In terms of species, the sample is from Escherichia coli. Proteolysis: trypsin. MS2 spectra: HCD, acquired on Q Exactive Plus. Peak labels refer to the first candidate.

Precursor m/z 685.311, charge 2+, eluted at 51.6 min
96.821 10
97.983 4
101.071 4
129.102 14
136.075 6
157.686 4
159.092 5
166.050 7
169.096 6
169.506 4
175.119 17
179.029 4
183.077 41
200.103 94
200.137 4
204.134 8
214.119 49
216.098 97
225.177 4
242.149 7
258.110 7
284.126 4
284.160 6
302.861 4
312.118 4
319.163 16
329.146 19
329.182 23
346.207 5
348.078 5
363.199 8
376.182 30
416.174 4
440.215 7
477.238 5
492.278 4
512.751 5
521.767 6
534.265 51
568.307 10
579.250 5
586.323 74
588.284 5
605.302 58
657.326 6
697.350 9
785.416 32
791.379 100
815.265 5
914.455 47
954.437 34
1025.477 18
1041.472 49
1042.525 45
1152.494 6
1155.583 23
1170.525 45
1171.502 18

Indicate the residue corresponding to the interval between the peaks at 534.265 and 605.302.
The gap equals 71.037 and corresponds to alanine (A), which has a residue mass of 71.037.

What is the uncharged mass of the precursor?
That works out to 1368.607 Da: (m/z − 1.00728) × 2.

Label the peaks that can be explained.
175.119: y1; 363.199: y3; 477.238: y4; 534.265: y5; 605.302: y6; 791.379: y7; 954.437: y8; 1041.472: y9; 1170.525: y10; 200.103: b2; 329.146: b3; 416.174: b4; 579.250: b5; 588.284: y6-NH3; 1152.494: y10-H2O; 183.077: b2-NH3; 312.118: b3-NH3; 258.110: internal QE; 101.071: Imm-Q; 136.075: Imm-Y; 159.092: Imm-W

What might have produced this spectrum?
AQESYWAGNSTR (0.99)